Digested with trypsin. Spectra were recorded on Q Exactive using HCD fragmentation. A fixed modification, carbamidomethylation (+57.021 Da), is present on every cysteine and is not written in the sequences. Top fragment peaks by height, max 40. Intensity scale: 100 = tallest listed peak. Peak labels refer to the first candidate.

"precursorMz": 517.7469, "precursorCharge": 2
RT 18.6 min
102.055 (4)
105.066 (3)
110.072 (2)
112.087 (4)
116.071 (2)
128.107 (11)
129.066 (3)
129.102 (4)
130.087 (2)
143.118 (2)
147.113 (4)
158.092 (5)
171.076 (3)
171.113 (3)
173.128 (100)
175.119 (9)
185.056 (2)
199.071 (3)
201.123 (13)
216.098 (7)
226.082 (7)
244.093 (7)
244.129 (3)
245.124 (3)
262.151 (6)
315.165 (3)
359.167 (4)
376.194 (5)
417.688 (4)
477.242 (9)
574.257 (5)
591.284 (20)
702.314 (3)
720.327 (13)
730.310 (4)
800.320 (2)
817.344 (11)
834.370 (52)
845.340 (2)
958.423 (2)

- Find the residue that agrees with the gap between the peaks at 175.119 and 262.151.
  Subtraction gives 87.032, which matches the residue mass of serine (S) (87.032).

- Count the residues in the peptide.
  9 residues long.

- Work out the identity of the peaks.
  175.119 -> y1 +R, 262.151 -> y2 +S, 376.194 -> y3 +N, 477.242 -> y4 +T, 591.284 -> y5 +N, 720.327 -> y6 +E, 834.370 -> y7 +N, 417.688 -> y7++, 201.123 -> b2 +SI, 315.165 -> b3 +N, 158.092 -> y1-NH3, 245.124 -> y2-NH3, 359.167 -> y3-NH3, 574.257 -> y5-NH3, 702.314 -> y6-H2O, 817.344 -> y7-NH3, 173.128 -> a2, 216.098 -> int NT, 226.082 -> int NE-H2O, 244.093 -> int NE, 102.055 -> imm E, 112.087 -> imm R-NH3

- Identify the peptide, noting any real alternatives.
  SINENTNSR
How sure: 99%
Runners-up: none

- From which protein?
  BMA-SEL-9 (bma-sel-9, A0A1U7F459), residues 165 to 173.

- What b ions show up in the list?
  b2 and b3.

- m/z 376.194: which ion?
  That peak, m/z 376.194, is y3: the last 3 residues (NSR), charge 1+.